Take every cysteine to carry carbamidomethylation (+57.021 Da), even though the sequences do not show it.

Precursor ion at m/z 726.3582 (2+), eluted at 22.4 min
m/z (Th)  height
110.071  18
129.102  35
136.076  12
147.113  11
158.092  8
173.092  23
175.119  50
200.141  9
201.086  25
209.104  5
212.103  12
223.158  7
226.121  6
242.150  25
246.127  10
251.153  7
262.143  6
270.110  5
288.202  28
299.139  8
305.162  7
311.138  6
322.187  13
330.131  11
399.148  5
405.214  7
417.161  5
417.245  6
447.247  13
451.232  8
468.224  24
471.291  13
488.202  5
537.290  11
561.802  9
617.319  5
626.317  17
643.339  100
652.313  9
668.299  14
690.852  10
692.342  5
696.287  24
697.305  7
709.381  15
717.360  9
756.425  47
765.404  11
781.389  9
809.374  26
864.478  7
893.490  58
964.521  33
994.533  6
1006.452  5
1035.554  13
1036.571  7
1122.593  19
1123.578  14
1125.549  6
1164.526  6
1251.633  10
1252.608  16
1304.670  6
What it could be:
1. AEESAAHLPEEIR: very high
Elemental formula: C61H98N18O23; Monoisotopic mass: 1450.7052 Da; Precursor mass error: -2.3 ppm; Matched intensity: 65%; Bond coverage: 11 of 12; From protein: Cytoskeleton associated protein 4 (CKAP4, F1ME65); Location: 349-361
Assigned peaks: 643.339 [y5], 893.490 [y7], 175.119 [y1], 756.425 [y6], 964.521 [y8], 288.202 [y2], 809.374 [b8], 201.086 [b2], 696.287 [b7], 173.092 [a2], 1122.593 [y10], 110.071 [imm(H)], 626.317 [y11^2], 668.299 [a7], 322.187 [internal-AHL], 447.247 [y7^2], 1035.554 [y9], 330.131 [b3], 1251.633 [y11], 690.852 [y12^2], 781.389 [a8], 561.802 [y10^2], 717.360 [precursor-H2O^2], 158.092 [y1-NH3], 417.245 [y3], 1164.526 [b11], 617.319 [y11-H2O^2], 488.202 [b5], 399.148 [b4-H2O], 417.161 [b4], 209.104 [internal-AH]

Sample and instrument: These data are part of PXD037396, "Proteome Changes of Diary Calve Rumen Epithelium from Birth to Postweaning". Species of origin: Bos taurus. Recorded for this sample: strain: Holstein; material: rumen epithelium. Proteins were subjected to digestion with trypsin. Instrument = Q Exactive HF; fragmentation = HCD.